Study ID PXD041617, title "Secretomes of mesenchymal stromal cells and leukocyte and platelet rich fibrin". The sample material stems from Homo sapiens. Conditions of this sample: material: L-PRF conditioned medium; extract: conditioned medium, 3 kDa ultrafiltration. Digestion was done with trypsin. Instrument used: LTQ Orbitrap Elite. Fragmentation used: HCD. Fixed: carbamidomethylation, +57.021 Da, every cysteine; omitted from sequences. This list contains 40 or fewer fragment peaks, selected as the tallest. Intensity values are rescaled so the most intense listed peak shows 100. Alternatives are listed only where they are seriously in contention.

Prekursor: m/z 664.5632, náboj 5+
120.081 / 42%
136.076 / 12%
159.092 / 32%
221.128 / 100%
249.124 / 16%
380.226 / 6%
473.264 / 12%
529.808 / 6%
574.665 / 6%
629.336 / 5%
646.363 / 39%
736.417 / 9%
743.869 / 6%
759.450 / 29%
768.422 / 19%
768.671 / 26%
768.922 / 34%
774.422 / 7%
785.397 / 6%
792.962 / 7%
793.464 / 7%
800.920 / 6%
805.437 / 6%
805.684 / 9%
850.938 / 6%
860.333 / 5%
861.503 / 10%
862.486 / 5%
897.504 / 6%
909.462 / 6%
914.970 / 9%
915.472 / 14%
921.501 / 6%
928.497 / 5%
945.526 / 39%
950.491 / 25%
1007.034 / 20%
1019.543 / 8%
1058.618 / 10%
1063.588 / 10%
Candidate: TFAQARAYIFIDEAHITQALIWLSQRQK, 0.90
Molecular formula: C153H236N42O41; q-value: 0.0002; Protein: Alpha-2-macroglobulin (A2M, P01023); Species: Homo sapiens; Precursor neutral mass: 3317.780 Da
Annotation:
- 120.081: imm F
- 136.076: imm Y
- 159.092: imm W
- 221.128: a2
- 249.124: b2
- 380.226: y6++
- 473.264: y7++
- 529.808: y8++
- 574.665: y14+++
- 629.336: y5-NH3
- 646.363: y5
- 736.417: y12++
- 759.450: y6
- 792.962: y13++
- 793.464: y13++ isotope
- 861.503: y14++
- 909.462: b8
- 915.472: b16-H2O++
- 928.497: y7-NH3
- 945.526: y7
- 1058.618: y8